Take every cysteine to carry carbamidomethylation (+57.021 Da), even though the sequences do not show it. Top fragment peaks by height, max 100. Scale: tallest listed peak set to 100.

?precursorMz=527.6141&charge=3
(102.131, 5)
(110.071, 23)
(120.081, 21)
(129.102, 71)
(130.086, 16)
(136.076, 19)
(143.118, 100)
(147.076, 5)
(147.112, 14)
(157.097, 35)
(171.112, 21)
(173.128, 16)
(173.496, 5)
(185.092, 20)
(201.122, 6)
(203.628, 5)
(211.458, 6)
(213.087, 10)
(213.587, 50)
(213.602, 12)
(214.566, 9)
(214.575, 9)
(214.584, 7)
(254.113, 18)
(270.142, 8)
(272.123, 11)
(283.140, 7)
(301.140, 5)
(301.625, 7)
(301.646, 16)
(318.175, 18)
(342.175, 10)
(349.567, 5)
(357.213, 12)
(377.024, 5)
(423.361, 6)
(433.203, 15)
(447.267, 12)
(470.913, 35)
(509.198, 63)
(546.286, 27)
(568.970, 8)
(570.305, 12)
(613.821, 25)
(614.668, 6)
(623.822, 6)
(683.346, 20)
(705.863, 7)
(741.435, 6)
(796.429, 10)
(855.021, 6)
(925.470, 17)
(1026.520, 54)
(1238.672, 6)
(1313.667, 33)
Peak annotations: {"147.11": "y1", "318.18": "y3", "433.20": "y4", "546.29": "y5", "683.35": "y6", "342.18": "y6²⁺", "796.43": "y7", "925.47": "y8", "1026.52": "y9", "570.31": "y10²⁺", "613.82": "y11²⁺", "1313.67": "y12", "705.86": "y13²⁺", "470.91": "y13³⁺", "171.11": "b2", "129.10": "y1-H2O", "130.09": "y1-NH3", "143.12": "a2", "157.10": "PS-CO internal", "173.13": "SL-CO internal", "185.09": "PS internal", "201.12": "SL internal", "254.11": "PSS-H2O internal", "272.12": "PSS internal", "110.07": "imm. H"}
Proposed sequence: GLPSSLTELHLDGNK (0.99)
Modified residues: none
Matched intensity: 65%
Bonds covered: 12 of 14
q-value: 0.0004
Measured neutral mass: 1579.820 Da
Order taken from the database: G1-L2, G13-N14

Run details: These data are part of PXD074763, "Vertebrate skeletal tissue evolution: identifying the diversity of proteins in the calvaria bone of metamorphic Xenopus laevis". Organism: Xenopus laevis. Conditions of this sample: material: calvaria bone (frontoparietal); time: stage NF60 (metamorphic tadpole). Proteolytic enzyme: trypsin. These spectra were measured on Q Exactive HF-X. The software merged each recognised isotope cluster into one peak at charge 1.